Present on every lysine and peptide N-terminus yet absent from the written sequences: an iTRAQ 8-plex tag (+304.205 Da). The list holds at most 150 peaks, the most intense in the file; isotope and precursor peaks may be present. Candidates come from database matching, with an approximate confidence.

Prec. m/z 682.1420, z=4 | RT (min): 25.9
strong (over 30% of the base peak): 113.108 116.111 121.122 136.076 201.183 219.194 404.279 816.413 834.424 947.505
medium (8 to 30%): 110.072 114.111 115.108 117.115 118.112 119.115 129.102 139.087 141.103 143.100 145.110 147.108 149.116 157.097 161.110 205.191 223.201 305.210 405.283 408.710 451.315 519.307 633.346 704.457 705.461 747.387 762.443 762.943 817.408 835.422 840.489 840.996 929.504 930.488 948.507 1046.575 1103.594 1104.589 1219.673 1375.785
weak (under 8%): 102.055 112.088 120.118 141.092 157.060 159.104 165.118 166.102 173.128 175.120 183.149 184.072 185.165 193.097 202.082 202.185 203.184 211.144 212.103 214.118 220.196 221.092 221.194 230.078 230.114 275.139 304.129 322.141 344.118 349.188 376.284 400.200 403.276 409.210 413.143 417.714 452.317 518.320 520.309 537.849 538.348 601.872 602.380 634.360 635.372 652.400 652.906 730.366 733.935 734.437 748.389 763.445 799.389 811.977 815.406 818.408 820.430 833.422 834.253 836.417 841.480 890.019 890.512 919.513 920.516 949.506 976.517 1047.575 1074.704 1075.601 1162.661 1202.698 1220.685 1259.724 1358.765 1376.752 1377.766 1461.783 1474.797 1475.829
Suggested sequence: VN[Deamidated]NNSLVGVGYTQTLRPGVK
Estimated probability: 0.65
Alternatives: VNN[Deamidated]NSLVGVGYTQTLRPGVK [0.30]
Protein: Non-selective voltage-gated ion channel VDAC2 (A0A3Q1EJC2); Residues: 237-256; Protein's organism: Acanthochromis polyacanthus
Fragment annotation for the first candidate:
* 116.111 = tag reporter
* 121.122 = tag reporter
* 113.108 = tag reporter
* 404.279 = b1
* 834.424 = b5
* 947.505 = b6
* 816.413 = b5-H2O
* 136.076 = Imm-Y
* 117.115 = tag reporter
* 835.422 = b5 isotope
* 118.112 = tag reporter
* 704.457 = y4
* 129.102 = int. VG-CO
* 519.307 = b2
* 157.097 = int. VG
* 451.315 = y1
* 305.210 = whole tag
* 948.507 = b6 isotope
* 762.443 = y11++
* 633.346 = b3
* 1103.594 = b8
* 747.387 = b4
* 114.111 = tag reporter
* 840.489 = y13++
* 929.504 = b6-H2O
* 119.115 = tag reporter
* 840.996 = y13++ isotope
* 1104.589 = b8 isotope
* 115.108 = tag reporter
* 762.943 = y11++ isotope
* 930.488 = b6-NH3
* 1046.575 = b7
* 705.461 = y4 isotope
* 405.283 = b1 isotope
* 919.513 = a6
* 193.097 = int. GY-CO
* 949.506 = b6 2nd isotope
* 214.118 = int. GVG
* 1047.575 = b7 isotope
* 763.445 = y11++ 2nd isotope
* 230.114 = int. TQ
* 376.284 = a1
* 890.019 = y14++
* 652.400 = y9++
* 230.078 = int. N[Deamidated]N
* 748.389 = b4 isotope
* 733.935 = y10++
* 920.516 = a6 isotope
* 520.309 = b2 isotope
* 538.348 = y7++ isotope
* 537.849 = y7++
* 890.512 = y14++ isotope
* 452.317 = y1 isotope
* 202.082 = int. NS
* 322.141 = int. GYT
* 601.872 = y8++
* 652.906 = y9++ isotope
* 344.118 = int. N[Deamidated]NN
* 734.437 = y10++ isotope
* 304.129 = int. GYT-H2O
* 1075.601 = a8
* 811.977 = y12++
* 221.092 = int. GY
* 730.366 = b4-NH3
* 212.103 = int. TQ-H2O
* 120.118 = tag reporter
* 112.088 = Imm-R-NH3
* 184.072 = int. NS-H2O

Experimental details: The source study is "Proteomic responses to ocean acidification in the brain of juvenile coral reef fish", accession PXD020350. Sample source (organism): Acanthochromis polyacanthus. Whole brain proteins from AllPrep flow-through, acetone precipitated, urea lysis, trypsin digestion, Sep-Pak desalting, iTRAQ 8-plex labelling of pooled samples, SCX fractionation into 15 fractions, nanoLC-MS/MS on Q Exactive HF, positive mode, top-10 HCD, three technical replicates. Sample conditions: material: whole brain; time: juvenile, 5 weeks old; extract: protein, tryptic peptides, SCX fractionated; mixed channels: control and elevated CO2 (short-term, long-term, inter-generational) for sensitive and tolerant parental phenotypes. enzyme=trypsin. Source instrument: Q Exactive HF.